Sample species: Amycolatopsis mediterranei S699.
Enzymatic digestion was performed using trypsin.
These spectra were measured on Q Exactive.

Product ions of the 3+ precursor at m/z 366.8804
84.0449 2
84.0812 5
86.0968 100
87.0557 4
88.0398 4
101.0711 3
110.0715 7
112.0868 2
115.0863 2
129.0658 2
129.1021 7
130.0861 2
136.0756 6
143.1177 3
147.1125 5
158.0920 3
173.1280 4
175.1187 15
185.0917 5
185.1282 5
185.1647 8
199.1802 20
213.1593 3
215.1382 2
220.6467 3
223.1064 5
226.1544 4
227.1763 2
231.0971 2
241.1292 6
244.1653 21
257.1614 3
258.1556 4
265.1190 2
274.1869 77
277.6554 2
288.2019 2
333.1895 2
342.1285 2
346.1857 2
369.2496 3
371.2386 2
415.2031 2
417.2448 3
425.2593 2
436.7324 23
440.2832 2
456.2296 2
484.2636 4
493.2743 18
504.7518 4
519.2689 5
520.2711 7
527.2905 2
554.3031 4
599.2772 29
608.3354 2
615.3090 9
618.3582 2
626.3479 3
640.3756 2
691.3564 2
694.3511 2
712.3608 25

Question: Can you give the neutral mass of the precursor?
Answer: 1097.619 Da, from (m/z − 1.00728) × 3.

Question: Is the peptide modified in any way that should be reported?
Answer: No modification to report.

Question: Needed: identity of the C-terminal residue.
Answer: It is arginine (R).

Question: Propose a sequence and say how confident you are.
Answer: {"LLTRPEDVR": "99%"}

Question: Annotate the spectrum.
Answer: 84.0449 -> imm E-H2O; 86.0968 -> imm L/I; 88.0398 -> imm D; 112.0868 -> imm R-NH3; 158.0920 -> y1-NH3; 175.1187 -> y1; 199.1802 -> a2; 215.1382 -> int. LT; 227.1763 -> b2; 257.1614 -> y2-NH3; 258.1556 -> int. TR; 274.1869 -> y2; 342.1285 -> int. PED; 371.2386 -> int. LTR; 436.7324 -> y7++; 493.2743 -> y8++; 615.3090 -> y5

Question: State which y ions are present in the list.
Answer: y1, y2, y5, y7 and y8.